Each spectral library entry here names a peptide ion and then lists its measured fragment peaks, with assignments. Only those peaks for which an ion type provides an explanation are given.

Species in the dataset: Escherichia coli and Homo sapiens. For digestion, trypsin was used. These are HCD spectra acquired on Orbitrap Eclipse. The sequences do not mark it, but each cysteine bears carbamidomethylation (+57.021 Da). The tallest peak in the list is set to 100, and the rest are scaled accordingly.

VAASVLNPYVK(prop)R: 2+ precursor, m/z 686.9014
136.076 11 imm. Y
143.118 15 a2
171.113 34 b2
175.119 20 y1
185.165 16 internal-VL-CO
212.103 8 internal-NP
213.160 9 internal-VL
240.134 18 internal-ASV-H2O
242.150 18 b3
258.145 9 internal-ASV
311.172 34 b4-H2O
329.183 20 b4
359.240 9 y2
400.256 8 a5
410.241 14 b5-H2O
428.251 7 b5
621.372 6 y4
701.399 6 y5-NH3
718.425 100 y5
815.442 6 y6-NH3
832.467 75 y6
945.551 77 y7
1044.617 19 y8
1131.649 18 y9
1202.687 13 y10
Match probability: 0.90

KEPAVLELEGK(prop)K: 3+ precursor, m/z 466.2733
102.055 23 imm. E
129.102 44 y1-H2O
130.086 14 y1-NH3
147.113 24 y1
169.097 27 b3-H2O++
258.145 19 b2
268.166 42 internal-PAV
331.234 19 y2
353.182 12 internal-EGK(prop)-H2O
371.193 15 internal-EGK(prop)
381.250 17 internal-PAVL
388.256 68 y3
426.235 26 b4
499.288 28 y4-H2O
510.292 12 internal-PAVLE
517.298 61 y4
525.304 100 b5
630.382 63 y5
638.387 29 b6
741.413 20 y6-H2O
759.424 31 y6
767.429 29 b7
Match probability: 0.90

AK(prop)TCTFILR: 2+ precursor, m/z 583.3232
86.096 24 imm. L/I
120.081 14 imm. F
175.119 19 y1
239.139 11 b2-NH3
256.166 27 b2
288.203 12 y2
339.203 6 b3-H2O
357.214 10 b3
401.288 5 y3
538.801 5 y8-H2O++
547.806 5 y8++
548.357 6 y4
574.319 9 prec-H2O++
649.404 11 y5
809.434 29 y6
910.482 100 y7
Match probability: 0.90